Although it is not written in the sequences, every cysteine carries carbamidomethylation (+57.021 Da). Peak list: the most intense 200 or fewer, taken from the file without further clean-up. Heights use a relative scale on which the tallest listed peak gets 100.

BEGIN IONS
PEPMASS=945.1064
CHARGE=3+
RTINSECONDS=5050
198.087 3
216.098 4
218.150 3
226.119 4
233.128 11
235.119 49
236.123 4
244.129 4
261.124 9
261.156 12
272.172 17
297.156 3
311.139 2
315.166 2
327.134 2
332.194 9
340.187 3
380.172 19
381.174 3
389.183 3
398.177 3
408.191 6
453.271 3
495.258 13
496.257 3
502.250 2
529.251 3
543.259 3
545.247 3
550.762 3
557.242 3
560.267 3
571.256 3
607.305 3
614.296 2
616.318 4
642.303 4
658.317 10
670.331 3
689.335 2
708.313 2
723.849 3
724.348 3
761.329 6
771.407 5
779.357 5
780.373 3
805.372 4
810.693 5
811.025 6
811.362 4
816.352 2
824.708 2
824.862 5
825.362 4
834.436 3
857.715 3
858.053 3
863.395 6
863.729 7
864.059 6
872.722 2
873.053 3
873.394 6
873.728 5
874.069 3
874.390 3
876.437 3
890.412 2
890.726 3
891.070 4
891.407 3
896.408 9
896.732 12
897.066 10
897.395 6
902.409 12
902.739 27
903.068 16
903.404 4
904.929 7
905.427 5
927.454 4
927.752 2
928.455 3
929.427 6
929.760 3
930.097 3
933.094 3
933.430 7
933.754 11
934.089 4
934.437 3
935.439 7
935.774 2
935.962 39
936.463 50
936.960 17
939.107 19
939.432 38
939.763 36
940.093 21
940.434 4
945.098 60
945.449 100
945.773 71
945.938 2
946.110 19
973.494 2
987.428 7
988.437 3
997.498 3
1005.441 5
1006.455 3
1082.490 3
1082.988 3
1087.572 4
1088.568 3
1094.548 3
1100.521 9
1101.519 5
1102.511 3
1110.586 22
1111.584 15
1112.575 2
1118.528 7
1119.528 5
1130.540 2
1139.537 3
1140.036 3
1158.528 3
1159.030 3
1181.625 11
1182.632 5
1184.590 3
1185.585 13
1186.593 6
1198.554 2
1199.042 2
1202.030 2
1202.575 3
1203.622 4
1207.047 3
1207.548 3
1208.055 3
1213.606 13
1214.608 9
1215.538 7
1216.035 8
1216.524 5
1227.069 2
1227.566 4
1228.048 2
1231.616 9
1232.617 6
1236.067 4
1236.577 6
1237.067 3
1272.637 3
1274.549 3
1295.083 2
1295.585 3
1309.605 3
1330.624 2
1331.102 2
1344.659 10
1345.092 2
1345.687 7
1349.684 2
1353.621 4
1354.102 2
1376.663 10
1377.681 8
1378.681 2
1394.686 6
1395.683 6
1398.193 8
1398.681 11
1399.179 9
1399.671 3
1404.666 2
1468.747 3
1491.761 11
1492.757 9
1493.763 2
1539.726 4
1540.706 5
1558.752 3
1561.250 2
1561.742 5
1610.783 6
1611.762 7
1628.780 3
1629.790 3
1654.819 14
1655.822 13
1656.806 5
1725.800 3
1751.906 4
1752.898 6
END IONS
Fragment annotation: no assignments
Interpretation: not identified

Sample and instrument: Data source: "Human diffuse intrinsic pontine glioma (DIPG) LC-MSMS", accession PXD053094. Sample origin: Homo sapiens. The sample: material: anti-Flag immunoprecipitate from whole-cell lysate; extract: Flag affinity pull-down, SDS-PAGE gel bands. Proteins were digested with trypsin. Which instrument and fragmentation? Q Exactive HF and HCD.